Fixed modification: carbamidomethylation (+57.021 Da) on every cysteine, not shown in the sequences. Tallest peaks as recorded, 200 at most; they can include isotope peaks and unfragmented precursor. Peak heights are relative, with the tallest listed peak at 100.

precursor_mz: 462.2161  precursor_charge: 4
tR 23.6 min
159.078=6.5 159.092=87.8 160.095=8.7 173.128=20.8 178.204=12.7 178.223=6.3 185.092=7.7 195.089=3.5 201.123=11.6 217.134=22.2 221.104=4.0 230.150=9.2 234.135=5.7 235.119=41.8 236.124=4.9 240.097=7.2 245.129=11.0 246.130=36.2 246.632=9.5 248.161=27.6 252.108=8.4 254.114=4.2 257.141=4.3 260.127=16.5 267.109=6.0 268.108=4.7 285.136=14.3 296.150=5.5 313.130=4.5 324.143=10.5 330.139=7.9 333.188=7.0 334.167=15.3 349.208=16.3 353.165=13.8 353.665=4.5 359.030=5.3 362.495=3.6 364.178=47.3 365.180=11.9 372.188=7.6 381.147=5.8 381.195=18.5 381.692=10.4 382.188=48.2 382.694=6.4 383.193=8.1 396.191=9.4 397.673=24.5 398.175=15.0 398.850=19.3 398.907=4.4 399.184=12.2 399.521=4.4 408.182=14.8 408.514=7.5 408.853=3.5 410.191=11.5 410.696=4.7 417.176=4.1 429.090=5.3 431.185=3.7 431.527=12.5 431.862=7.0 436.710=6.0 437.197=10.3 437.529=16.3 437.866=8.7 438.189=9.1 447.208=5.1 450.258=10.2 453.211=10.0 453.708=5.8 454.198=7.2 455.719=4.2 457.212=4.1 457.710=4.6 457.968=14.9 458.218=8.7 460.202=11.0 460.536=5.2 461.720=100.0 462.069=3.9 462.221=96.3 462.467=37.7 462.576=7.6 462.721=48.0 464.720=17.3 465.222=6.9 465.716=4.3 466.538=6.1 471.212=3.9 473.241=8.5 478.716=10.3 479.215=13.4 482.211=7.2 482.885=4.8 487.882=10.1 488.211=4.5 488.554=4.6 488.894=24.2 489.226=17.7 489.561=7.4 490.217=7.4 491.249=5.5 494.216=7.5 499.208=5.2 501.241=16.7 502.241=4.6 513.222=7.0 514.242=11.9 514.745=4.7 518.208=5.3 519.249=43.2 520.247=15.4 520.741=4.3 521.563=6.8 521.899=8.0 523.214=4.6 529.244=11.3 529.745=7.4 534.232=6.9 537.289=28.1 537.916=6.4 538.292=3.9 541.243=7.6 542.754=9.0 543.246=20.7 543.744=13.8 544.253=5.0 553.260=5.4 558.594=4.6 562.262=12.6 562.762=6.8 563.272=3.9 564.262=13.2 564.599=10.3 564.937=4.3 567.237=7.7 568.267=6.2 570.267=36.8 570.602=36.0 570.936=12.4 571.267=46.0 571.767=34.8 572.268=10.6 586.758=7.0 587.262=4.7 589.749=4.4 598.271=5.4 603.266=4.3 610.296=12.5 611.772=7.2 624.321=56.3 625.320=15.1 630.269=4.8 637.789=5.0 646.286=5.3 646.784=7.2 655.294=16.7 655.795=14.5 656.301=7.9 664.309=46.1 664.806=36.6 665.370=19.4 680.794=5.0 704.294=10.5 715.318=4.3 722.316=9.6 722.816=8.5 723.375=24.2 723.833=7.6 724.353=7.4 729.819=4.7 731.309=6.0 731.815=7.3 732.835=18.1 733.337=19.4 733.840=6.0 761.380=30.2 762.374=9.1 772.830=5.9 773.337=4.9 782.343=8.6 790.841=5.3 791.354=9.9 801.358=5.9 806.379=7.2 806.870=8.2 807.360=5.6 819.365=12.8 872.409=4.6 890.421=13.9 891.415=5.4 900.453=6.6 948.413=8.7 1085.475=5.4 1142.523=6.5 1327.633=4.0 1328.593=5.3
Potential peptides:
#1 HPFHWGGHEHSSTTTK: 99%
PTMs: none | Molecular formula: C82H112N26O24 | Theoretical neutral mass: 1844.8343 Da | Precursor error: +0.5 ppm | Intensity explained: 55% | Cleavages seen: 14 of 15 | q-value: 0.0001 | Neutral mass: 1844.835 Da | Residues the ladder does not order: T15-K16
Peak labels:
* 159.092 = Imm-W
* 160.095 = Imm-W isotope
* 195.089 = internal GH
* 217.134 = internal PF-CO
* 230.150 = y(2)-H2O+
* 235.119 = b(2)+
* 236.124 = b(2)+ isotope
* 245.129 = internal PF
* 248.161 = y(2)+
* 252.108 = internal GGH
* 257.141 = internal FH-CO
* 260.127 = b(4)++
* 267.109 = internal HE
* 285.136 = internal FH
* 296.150 = internal HW-CO
* 324.143 = internal HW
* 349.208 = y(3)+
* 353.165 = b(5)++
* 353.665 = b(5)++ isotope
* 362.495 = b(9)+++
* 364.178 = b(3)-H2O+
* 365.180 = b(3)-H2O+ isotope
* 372.188 = y(7)-H2O++
* 381.195 = y(7)++
* 382.188 = b(3)+
* 383.193 = b(3)+ isotope
* 408.182 = b(10)+++
* 408.514 = b(10)+++ isotope
* 408.853 = b(10)+++ 2nd isotope
* 410.191 = b(7)++
* 410.696 = b(7)++ isotope
* 436.710 = y(8)-H2O++
* 437.197 = b(11)+++
* 437.529 = b(11)+++ isotope
* 437.866 = b(11)+++ 2nd isotope
* 438.189 = internal HWGG
* 450.258 = y(4)+
* 457.710 = prec-H2O++++
* 457.968 = prec-NH3++++
* 458.218 = prec-NH3++++ isotope
* 471.212 = internal FHW
* 478.716 = b(8)++
* 488.894 = y(13)+++
* 489.226 = y(13)+++ isotope
* 489.561 = y(13)+++ 2nd isotope
* 491.249 = a(4)+
* 501.241 = b(4)-H2O+
* 502.241 = b(4)-H2O+ isotope
* 514.242 = y(9)++
* 514.745 = y(9)++ isotope
* 519.249 = b(4)+
* 520.247 = b(4)+ isotope
* 534.232 = b(9)-H2O++
* 537.289 = y(5)+
* 537.916 = y(14)+++
* 538.292 = y(5)+ isotope
* 542.754 = y(10)++
* 543.246 = b(9)++
* 543.744 = b(9)++ isotope
* 562.262 = y(11)-H2O++
* 562.762 = y(11)-H2O++ isotope
* 568.267 = internal PFHW
* 570.267 = y(15)+++
* 570.602 = y(15)+++ isotope
* 570.936 = y(15)+++ 2nd isotope
* 571.267 = y(11)++
* 571.767 = y(11)++ isotope
* 572.268 = y(11)++ 2nd isotope
* 611.772 = b(10)++
* 624.321 = y(6)+
* 625.320 = y(6)+ isotope
* 646.286 = b(11)-H2O++
* 646.784 = b(11)-H2O++ isotope
* 655.294 = b(11)++
* 655.795 = b(11)++ isotope
* 656.301 = b(11)++ 2nd isotope
* 664.309 = y(12)++
* 664.806 = y(12)++ isotope
* 723.833 = y(13)-H2O++
* 732.835 = y(13)++
* 733.337 = y(13)++ isotope
* 733.840 = y(13)++ 2nd isotope
* 761.380 = y(7)+
* 790.841 = b(14)-H2O++
* 801.358 = b(7)-H2O+
* 806.379 = y(14)++
* 819.365 = b(7)+
* 872.409 = y(8)-H2O+
* 890.421 = y(8)+
* 1085.475 = b(9)+

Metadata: The material is from Macaca mulatta. The peptides come from proteins digested with trypsin. Fragmentation by HCD; spectra measured on Orbitrap Fusion Lumos.